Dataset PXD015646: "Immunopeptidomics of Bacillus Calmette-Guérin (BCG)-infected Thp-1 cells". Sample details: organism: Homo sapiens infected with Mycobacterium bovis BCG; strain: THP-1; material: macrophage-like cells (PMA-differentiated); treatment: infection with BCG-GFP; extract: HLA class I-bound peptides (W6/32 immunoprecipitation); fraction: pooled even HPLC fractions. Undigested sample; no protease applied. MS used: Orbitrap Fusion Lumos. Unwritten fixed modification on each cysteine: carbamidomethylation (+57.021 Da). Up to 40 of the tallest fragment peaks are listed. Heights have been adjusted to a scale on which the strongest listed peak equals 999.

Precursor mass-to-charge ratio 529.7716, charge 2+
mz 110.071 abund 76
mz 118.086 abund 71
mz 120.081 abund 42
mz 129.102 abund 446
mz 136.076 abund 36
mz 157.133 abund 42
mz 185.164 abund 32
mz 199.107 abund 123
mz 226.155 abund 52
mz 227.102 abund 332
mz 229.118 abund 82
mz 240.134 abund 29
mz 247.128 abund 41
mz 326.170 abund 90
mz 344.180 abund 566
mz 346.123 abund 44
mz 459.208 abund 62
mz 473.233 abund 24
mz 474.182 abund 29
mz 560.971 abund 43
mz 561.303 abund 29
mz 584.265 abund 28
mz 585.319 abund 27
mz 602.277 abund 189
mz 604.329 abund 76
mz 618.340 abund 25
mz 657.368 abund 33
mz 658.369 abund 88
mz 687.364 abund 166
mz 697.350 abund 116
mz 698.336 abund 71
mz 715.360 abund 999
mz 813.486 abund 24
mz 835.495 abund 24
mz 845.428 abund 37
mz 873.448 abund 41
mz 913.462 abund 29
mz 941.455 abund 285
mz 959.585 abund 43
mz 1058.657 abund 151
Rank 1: KQESEIPEV - 50%; alternatively KQTLDEPEV - 10%; alternatively KQSEEIPEV - 10%; alternatively none of these - 30%
Measured neutral mass: 1057.529 Da
Peak identities (first sequence):
m/z 118.086: y1
m/z 199.107: internal-PE-CO
m/z 227.102: internal-PE
m/z 229.118: y2-H2O
m/z 240.134: b2-NH3
m/z 247.128: y2
m/z 326.170: y3-H2O
m/z 344.180: y3
m/z 346.123: internal-ESE
m/z 459.208: internal-ESEI
m/z 473.233: b4
m/z 474.182: internal-QESE
m/z 584.265: b5-H2O
m/z 602.277: b5
m/z 687.364: a6
m/z 697.350: b6-H2O
m/z 698.336: b6-NH3
m/z 715.360: b6
m/z 913.462: a8
m/z 941.455: b8